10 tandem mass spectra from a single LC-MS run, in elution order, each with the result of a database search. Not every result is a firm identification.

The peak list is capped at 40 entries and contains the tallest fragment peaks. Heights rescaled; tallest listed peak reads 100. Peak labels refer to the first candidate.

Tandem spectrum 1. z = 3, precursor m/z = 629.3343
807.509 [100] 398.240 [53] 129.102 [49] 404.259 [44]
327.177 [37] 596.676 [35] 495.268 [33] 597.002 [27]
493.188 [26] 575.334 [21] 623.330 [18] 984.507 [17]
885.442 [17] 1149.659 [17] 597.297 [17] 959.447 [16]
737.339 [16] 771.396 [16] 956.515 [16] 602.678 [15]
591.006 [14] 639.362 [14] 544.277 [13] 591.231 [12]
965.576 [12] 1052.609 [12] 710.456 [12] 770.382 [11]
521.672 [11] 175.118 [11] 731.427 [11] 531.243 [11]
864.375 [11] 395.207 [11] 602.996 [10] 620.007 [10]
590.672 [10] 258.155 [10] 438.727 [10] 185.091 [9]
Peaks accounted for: 398.240 [y4] | 710.456 [y7 +ALK] | 807.509 [y8 +P] | 404.259 [y8^2+] | 965.576 [y10 +SA] | 1052.609 [y11 +S] | 1149.659 [y12 +P] | 575.334 [y12^2+] | 731.427 [y15^2+ +PSK] | 258.155 [b2 +RT] | 737.339 [b6] | 129.102 [y1-H2O] | 327.177 [b3-H3PO4] | 591.231 [b5-H2O] | 639.362 [b6-H3PO4] | 531.243 [b10-H2O^2+] | 596.676 [precursor-H3PO4^3+] | 623.330 [precursor-H2O^3+] | 185.091 [int. PS]
Proposed sequence: RTS(+79.97)PSKPSSAPALKPGPK (confidence 90%)
PTMs: phosphorylation on S3
Calculated mass: 1884.9823 Da
Backbone bonds with an ion: 8 of 17
Source protein: Microtubule-associated protein 4 (Map4, P27546)
Position in protein: 758-775

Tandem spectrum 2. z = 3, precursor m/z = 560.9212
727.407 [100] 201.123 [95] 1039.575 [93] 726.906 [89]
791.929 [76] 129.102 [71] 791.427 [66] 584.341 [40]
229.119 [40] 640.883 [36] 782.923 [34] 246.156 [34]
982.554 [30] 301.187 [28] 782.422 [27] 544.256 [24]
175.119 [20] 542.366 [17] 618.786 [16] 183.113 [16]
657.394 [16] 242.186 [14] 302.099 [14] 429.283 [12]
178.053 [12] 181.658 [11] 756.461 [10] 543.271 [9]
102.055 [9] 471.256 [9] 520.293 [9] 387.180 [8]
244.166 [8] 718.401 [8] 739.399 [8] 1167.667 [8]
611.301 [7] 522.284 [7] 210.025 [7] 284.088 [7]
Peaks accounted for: 175.119 [y1 +R] | 618.786 [y9^2+] | 229.119 [b2 +EV] | 102.055 [a1] | 201.123 [a2]
Proposed sequence: EVESPYEVH(+57.02)DYTR (confidence 15%) / EVESPYEVHD(+57.02)YTR (confidence 10%) / EVESPYE(+57.02)VHDYTR (confidence 10%)

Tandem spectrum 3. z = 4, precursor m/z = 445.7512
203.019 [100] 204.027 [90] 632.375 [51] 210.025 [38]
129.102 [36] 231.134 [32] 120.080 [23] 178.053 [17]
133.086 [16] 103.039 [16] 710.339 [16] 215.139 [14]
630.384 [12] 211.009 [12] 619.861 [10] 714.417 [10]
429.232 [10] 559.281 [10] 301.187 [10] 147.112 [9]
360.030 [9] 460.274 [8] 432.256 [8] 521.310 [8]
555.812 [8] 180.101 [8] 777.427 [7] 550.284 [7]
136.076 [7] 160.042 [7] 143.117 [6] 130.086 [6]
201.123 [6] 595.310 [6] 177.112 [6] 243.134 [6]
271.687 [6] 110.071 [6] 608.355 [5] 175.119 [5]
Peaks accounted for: 147.112 [y1 +K] | 301.187 [y3 +GP] | 271.687 [y5^2+ +LK] | 714.417 [y6 +D(+57.02)] | 555.812 [y10^2+] | 619.861 [y11^2+ +K] | 243.134 [b2 +IE] | 129.102 [y1-H2O] | 130.086 [y1-NH3] | 215.139 [a2]
Proposed sequence: IEGELKGPELD(+57.02)LKGPK (confidence 35%)

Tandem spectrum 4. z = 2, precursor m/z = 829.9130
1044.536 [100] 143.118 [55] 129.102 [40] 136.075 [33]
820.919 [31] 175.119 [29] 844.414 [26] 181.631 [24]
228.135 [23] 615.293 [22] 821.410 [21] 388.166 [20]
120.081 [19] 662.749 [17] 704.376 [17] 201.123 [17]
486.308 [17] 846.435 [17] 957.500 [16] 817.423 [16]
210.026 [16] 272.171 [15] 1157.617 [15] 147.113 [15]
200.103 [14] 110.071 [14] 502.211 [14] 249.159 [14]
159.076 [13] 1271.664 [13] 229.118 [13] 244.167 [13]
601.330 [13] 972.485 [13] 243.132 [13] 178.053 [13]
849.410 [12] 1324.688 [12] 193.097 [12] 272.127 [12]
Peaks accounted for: 175.119 [y1 +R] | 272.171 [y2 +P] | 486.308 [y4 +IT] | 601.330 [y5 +D] | 844.414 [y7 +NE] | 957.500 [y8 +I] | 1044.536 [y9 +S] | 1157.617 [y10 +I] | 1271.664 [y11 +N] | 228.135 [b2 +(+57.02)-LG] | 388.166 [b3 +C(+57.02)] | 502.211 [b4 +N] | 615.293 [b5 +I] | 143.118 [a1] | 820.919 [precursor-H2O^2+] | 821.410 [precursor-NH3^2+] | 201.123 [int. IS] | 229.118 [int. DI]
Proposed sequence: (+57.02)-LGC(+57.02)NISINEDITPR (confidence 75%)

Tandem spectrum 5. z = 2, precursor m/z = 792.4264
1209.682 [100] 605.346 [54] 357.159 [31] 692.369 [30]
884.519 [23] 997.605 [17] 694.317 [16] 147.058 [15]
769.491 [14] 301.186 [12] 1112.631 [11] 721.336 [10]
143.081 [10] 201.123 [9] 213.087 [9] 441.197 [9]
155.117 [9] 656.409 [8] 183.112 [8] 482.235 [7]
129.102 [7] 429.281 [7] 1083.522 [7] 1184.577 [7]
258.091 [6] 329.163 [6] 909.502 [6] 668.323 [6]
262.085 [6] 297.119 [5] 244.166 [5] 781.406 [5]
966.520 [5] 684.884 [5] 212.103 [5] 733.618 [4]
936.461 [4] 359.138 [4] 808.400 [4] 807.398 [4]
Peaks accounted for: 244.166 [y2 +PK] | 301.186 [y3 +G] | 429.281 [y4 +K] | 656.409 [y6 +NL] | 769.491 [y7 +L] | 997.605 [y9 +VE] | 1112.631 [y10 +D] | 1209.682 [y11 +P] | 605.346 [y11^2+] | 357.159 [b3-H2O] | 129.102 [a1] | 213.087 [int. PD] | 441.197 [int. PDVE] | 668.323 [int. PDVELN]
Proposed sequence: (+57.02)-VSMPDVELNLKGPK (confidence 55%) / VSM(+57.02)PDVELNLKGPK (confidence 10%)

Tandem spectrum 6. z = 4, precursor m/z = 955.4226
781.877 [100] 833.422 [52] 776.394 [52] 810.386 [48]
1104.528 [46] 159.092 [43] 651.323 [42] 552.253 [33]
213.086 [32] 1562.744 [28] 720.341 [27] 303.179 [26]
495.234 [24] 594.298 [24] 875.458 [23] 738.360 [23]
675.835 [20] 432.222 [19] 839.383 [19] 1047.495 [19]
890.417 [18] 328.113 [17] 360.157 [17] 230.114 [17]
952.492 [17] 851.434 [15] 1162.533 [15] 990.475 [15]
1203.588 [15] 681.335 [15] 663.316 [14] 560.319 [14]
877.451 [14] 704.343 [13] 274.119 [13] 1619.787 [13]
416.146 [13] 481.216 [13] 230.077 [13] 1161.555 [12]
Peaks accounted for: 303.179 [y2 +QR] | 432.222 [y3 +E] | 560.319 [y4 +K] | 776.394 [y6 +SE] | 875.458 [y7 +V] | 990.475 [y8 +D] | 1104.528 [y9 +N] | 1203.588 [y10 +V] | 675.835 [y11^2+ +F] | 1562.744 [y13 +PD] | 781.877 [y13^2+] | 839.383 [y14^2+ +D] | 1047.495 [y17^2+ +WET] | 481.216 [b5] | 552.253 [b6 +A] | 651.323 [b7 +V] | 738.360 [b8 +S] | 851.434 [b9 +I] | 952.492 [b10 +T] | 720.341 [b8-H2O] | 833.422 [b9-H2O] | 213.086 [int. DP] | 230.077 [int. ND] | 230.114 [int. TQ] | 328.113 [int. DPD] | 360.157 [int. PDF] | 159.092 [W immonium]
Proposed sequence: (+57.02)-ASAGHAVSITQDDGGADDWETDPDFVNDVSEKEQR (confidence 60%) / ASAGH(+57.02)AVSITQDDGGADDWETDPDFVNDVSEKEQR (confidence 10%)

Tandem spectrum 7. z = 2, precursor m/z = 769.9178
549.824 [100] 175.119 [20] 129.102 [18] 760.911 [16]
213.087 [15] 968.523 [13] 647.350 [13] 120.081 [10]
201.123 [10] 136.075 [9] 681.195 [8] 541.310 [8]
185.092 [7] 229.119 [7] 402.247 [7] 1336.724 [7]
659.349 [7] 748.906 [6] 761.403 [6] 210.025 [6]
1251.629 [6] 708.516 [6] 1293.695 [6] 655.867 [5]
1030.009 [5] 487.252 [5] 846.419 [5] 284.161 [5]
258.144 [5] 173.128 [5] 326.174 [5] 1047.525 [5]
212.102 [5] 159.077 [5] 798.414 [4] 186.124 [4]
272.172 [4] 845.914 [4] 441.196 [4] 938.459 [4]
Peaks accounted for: 175.119 [y1 +R] | 402.247 [y3 +NI] | 659.349 [y5 +QE] | 549.824 [y9^2+] | 655.867 [y11^2+ +PD] | 229.119 [b2 +(+27.99)-SL] | 326.174 [b3 +P] | 441.196 [b4 +D] | 1251.629 [b11] | 798.414 [y6-NH3] | 968.523 [y8-NH3] | 541.310 [y9-NH3^2+] | 1293.695 [y11-NH3] | 647.350 [y11-NH3^2+] | 201.123 [a2] | 760.911 [precursor-H2O^2+] | 761.403 [precursor-NH3^2+] | 185.092 [int. PD-CO] | 213.087 [int. PD]
Proposed sequence: (+27.99)-SLPDLGLRQENIR (confidence 70%) / S(+27.99)LPDLGLRQENIR (confidence 15%)

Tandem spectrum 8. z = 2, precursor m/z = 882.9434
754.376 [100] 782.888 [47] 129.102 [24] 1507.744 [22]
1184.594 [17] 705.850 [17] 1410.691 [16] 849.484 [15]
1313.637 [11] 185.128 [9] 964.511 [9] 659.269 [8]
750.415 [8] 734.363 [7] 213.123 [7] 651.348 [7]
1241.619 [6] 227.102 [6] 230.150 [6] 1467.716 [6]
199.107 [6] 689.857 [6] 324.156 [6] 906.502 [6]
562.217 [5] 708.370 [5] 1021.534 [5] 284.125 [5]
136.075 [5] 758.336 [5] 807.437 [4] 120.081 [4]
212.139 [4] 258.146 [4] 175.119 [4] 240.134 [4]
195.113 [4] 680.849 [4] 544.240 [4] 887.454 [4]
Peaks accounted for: no ion series assigned
Proposed sequence: unknown

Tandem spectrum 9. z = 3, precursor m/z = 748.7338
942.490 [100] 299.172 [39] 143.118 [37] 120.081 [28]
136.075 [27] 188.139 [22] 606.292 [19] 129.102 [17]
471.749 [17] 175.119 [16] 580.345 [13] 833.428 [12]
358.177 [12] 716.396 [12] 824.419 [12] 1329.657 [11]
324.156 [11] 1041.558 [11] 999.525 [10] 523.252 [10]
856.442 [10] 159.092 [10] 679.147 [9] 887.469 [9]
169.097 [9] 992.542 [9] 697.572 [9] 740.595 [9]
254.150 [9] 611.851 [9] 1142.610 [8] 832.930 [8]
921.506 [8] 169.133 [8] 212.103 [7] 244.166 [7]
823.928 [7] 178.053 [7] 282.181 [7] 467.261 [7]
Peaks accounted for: 175.119 [y1 +R] | 716.396 [y6] | 942.490 [y8 +PE] | 471.749 [y8^2+] | 1041.558 [y9 +V] | 1142.610 [y10 +T] | 832.930 [y15^2+] | 299.172 [b2 +(+57.02)-LQ] | 467.261 [b4 +PA] | 580.345 [b5 +L] | 823.928 [y15-H2O^2+] | 824.419 [y15-NH3^2+] | 143.118 [a1] | 169.097 [int. PA] | 282.181 [int. PAL] | 324.156 [int. PPE] | 523.252 [int. PPEAQ] | 833.428 [y15^2+ iso1]
Proposed sequence: (+57.02)-LQPALPPEAQTVPELEEVAR (confidence 35%)

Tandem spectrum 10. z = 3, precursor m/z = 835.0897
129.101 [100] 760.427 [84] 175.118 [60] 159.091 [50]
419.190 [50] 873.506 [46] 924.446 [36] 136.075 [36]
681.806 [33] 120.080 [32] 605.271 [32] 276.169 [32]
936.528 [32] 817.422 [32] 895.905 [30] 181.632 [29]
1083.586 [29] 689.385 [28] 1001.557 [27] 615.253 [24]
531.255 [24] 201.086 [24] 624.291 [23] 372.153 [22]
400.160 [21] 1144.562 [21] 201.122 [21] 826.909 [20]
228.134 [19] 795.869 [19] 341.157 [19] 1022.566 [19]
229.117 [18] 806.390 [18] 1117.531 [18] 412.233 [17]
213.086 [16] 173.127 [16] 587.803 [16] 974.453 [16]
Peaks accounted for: 175.118 [y1 +R] | 689.385 [y6] | 760.427 [y7 +A] | 873.506 [y8 +I] | 1001.557 [y9 +Q] | 419.190 [b3 +(+57.02)-VFD] | 605.271 [b4 +W] | 129.101 [a1] | 276.169 [a2] | 201.122 [int. ID-CO] | 228.134 [int. NL] | 229.117 [int. ID] | 120.080 [F immonium] | 159.091 [W immonium]
Proposed sequence: (+57.02)-VFDWIDANLNEQQIASNTLVR (confidence 30%) / VFD(+57.02)WIDANLNEQQIASNTLVR (confidence 5%)

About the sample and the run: The sample material stems from Mus musculus. The sample: material: keratinocytes; genotype: Cre-inducible TurboID-MAP3K1 transgenic. Proteolytic enzyme: trypsin. For these measurements the instrument was Orbitrap Eclipse and fragmentation was done by HCD.